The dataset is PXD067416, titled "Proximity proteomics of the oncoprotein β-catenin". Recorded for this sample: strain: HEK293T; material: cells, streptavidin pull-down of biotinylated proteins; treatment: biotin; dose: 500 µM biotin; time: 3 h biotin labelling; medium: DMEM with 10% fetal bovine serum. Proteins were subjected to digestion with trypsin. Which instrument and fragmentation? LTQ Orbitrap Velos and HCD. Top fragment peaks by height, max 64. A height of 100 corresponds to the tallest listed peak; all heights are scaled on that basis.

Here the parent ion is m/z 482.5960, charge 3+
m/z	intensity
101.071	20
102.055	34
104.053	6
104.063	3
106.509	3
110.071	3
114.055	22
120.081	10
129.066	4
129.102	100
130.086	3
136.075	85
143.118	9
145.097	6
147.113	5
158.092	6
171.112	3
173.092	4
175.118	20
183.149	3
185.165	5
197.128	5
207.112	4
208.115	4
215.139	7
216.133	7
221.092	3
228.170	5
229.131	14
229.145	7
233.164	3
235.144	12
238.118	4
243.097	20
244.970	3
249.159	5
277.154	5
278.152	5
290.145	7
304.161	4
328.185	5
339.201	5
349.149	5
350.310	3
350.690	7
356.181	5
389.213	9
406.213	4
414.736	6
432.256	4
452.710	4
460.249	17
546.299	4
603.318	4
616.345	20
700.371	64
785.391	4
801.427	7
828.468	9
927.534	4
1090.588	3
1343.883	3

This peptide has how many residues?
A total of 12 residues.

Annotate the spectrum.
y1 +R: 175.118
y2 +E: 304.161
y3 +K: 432.256
y4 +N: 546.299
y5 +G: 603.318
y6 +P: 700.371
y6^2: 350.690
y7 +K: 828.468
y7^2: 414.736
y8 +V: 927.534
b1 +[+42.0106]-A: 114.055
b2 +E: 243.097
b3 +L: 356.181
y1-NH3: 158.092
y3-NH3^2: 208.115
a3: 328.185
int(VK): 228.170
int(LY-CO): 249.159
int(LY): 277.154
immonium E: 102.055
immonium Y: 136.075

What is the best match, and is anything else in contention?
1. [+42.0106]-AELYVKPGNKER, near certain
Probable second peptide in the scan: YGQPIQMK, 2+, precursor 482.75. Ions: y1 147.113, b2 221.092, y2 278.152, b3 349.149, y3 406.213, y5 616.345, y7 801.427